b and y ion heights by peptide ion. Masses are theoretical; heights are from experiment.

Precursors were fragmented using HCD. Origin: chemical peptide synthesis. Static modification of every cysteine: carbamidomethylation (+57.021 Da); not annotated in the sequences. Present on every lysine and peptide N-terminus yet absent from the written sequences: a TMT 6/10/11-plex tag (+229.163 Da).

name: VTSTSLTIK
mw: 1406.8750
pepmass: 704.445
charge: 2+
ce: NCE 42
mz: [376.28, 329.24, 705.40, 590.41, 430.29, 489.36, 919.53, 618.37, 818.48, 517.32, 790.52, 1079.65, 703.49, 891.57, 978.60, 1032.61]
intensity: [999, 719, 430, 400, 340, 300, 290, 240, 230, 220, 210, 160, 130, 110, 90, 30]
annotation: ["y1", "b1", "b5", "y3", "b2", "y2", "b7", "b4", "b6", "b3", "y5", "y8", "y4", "y6", "y7", "b8"]

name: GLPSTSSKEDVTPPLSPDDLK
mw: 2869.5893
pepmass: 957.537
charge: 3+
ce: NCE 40
mz: [730.90, 489.36, 287.19, 376.28, 400.28, 816.47, 604.39, 903.50, 1210.69, 1113.64, 1460.80, 780.44, 605.85, 673.39, 584.36, 830.96, 1016.58, 685.41, 719.41, 772.44, 408.74, 608.87, 859.47, 879.49, 497.33, 452.25, 557.32, 1191.63, 1311.74, 1345.77]
intensity: [999, 719, 679, 679, 579, 539, 350, 240, 240, 190, 150, 120, 100, 90, 80, 80, 80, 70, 70, 70, 60, 60, 40, 40, 30, 20, 20, 20, 20, 20]
annotation: ["b10(2+)", "y2", "b1", "y1", "b2", "y5", "y3", "y6", "y9", "y8", "b10", "b11(2+)", "y9(2+)", "b9(2+)", "b4", "b12(2+)", "y7", "b5", "y4", "b6", "y5(2+)", "b8(2+)", "b7", "b13(2+)", "b3", "y6(2+)", "y8(2+)", "b19(2+)", "y10", "b9"]

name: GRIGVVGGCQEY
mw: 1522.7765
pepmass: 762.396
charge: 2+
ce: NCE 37
mz: [607.34, 671.86, 543.31, 182.08, 925.58, 712.47, 1085.61, 868.56, 811.54, 443.29, 406.27, 434.78, 1213.67, 613.40, 463.29, 812.32]
intensity: [999, 838, 741, 612, 435, 354, 322, 306, 290, 193, 177, 177, 161, 145, 129, 81]
annotation: ["b10(2+)", "b11(2+)", "b9(2+)", "y1", "b8", "b5", "b9", "b7", "b6", "b2", "b6(2+)", "b7(2+)", "b10", "b4", "b8(2+)", "y7"]

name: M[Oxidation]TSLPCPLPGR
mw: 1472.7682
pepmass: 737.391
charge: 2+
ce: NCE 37
mz: [329.19, 175.12, 796.41, 996.53, 539.33, 678.37, 1097.58, 377.21, 565.29, 909.50, 935.45, 699.36, 478.25, 232.14, 442.28, 775.42, 270.17, 1145.59, 1299.66, 398.71]
intensity: [999, 968, 890, 796, 437, 390, 312, 234, 156, 156, 109, 94, 78, 62, 62, 47, 31, 31, 31, 16]
annotation: ["y3", "y1", "y7", "y9", "y5", "b4", "y10", "b1", "b3", "y8", "b6", "y6", "b2", "y2", "y4", "b5", "y5(2+)", "b8", "b10", "y7(2+)"]

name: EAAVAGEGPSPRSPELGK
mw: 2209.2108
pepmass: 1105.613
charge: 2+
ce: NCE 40
mz: [501.29, 430.25, 359.21, 600.36, 1353.77, 772.48, 433.30, 671.39, 857.46, 677.39, 376.28, 546.38, 728.41, 859.51, 1610.87, 1112.66, 914.48, 1098.56, 1296.75, 1539.83, 926.51, 805.94, 832.93, 1195.62, 1780.98]
intensity: [999, 589, 539, 490, 350, 330, 270, 270, 270, 260, 220, 200, 190, 180, 140, 130, 120, 80, 80, 80, 70, 60, 60, 60, 50]
annotation: ["b3", "b2", "b1", "b4", "y11", "y5", "y2", "b5", "b7", "y11(2+)", "y1", "y3", "b6", "y6", "y14", "y8", "b8", "b10", "y10", "y13", "y17(2+)", "y14(2+)", "b15(2+)", "b11", "y16"]

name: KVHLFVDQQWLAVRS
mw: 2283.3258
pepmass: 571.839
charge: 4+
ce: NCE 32
mz: [545.34, 649.41, 432.26, 731.42, 542.36, 777.46, 468.82, 713.43, 433.27, 412.28, 591.89, 475.96, 361.22, 580.67, 518.65, 361.91, 859.48, 394.93, 262.15, 312.88, 870.50, 686.50]
intensity: [999, 869, 809, 629, 599, 599, 539, 500, 420, 390, 370, 240, 150, 120, 100, 80, 80, 60, 50, 50, 30, 20]
annotation: ["y5", "b7(2+)", "y4", "y6", "b5(2+)", "b9(2+)", "b4(2+)", "b8(2+)", "b7(3+)", "b3(2+)", "b6(2+)", "b8(3+)", "y3", "b10(3+)", "b9(3+)", "b5(3+)", "y7", "b6(3+)", "y2", "b4(3+)", "b10(2+)", "b2"]

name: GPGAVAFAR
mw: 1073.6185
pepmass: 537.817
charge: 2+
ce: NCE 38
mz: [175.12, 682.41, 512.30, 611.37, 287.19, 788.44, 829.48, 900.51, 246.16, 464.26, 441.27, 563.33, 691.39, 393.22, 394.72, 634.37, 384.24]
intensity: [999, 639, 500, 490, 400, 240, 210, 120, 80, 80, 70, 70, 60, 50, 40, 40, 10]
annotation: ["y1", "b6", "b4", "b5", "b1", "y8", "b7", "b8", "y2", "y4", "b3", "y5", "y7", "y3", "y8(2+)", "y6", "b2"]

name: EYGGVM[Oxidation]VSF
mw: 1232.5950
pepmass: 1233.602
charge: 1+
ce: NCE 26
mz: [735.39, 981.49, 882.42, 1068.52, 522.28, 579.30, 359.21, 636.32, 875.40, 499.22]
intensity: [999, 969, 769, 559, 370, 260, 250, 250, 170, 30]
annotation: ["b5", "b7", "b6", "b8", "b2", "b3", "b1", "b4", "y8", "y4"]

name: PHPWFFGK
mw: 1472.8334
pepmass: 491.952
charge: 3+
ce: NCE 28
mz: [464.28, 580.37, 727.43, 433.30, 374.21, 447.74, 505.79, 913.51, 281.17, 376.28, 232.64, 747.41, 290.69, 561.33, 894.48, 521.28, 1010.57, 327.22]
intensity: [999, 719, 669, 549, 340, 210, 100, 90, 80, 80, 70, 60, 30, 30, 30, 20, 20, 10]
annotation: ["b2", "y3", "y4", "y2", "b4(2+)", "b5(2+)", "y6(2+)", "y5", "b3(2+)", "y1", "b2(2+)", "b4", "y3(2+)", "b3", "b5", "b6(2+)", "y6", "b1"]

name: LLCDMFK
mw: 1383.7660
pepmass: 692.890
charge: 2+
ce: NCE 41
mz: [731.40, 343.25, 654.38, 376.28, 456.34, 523.34, 1042.53, 929.44, 862.44, 769.41, 616.37, 1009.50]
intensity: [999, 979, 609, 599, 390, 370, 260, 250, 240, 190, 140, 90]
annotation: ["b4", "b1", "y3", "y1", "b2", "y2", "y6", "y5", "b5", "y4", "b3", "b6"]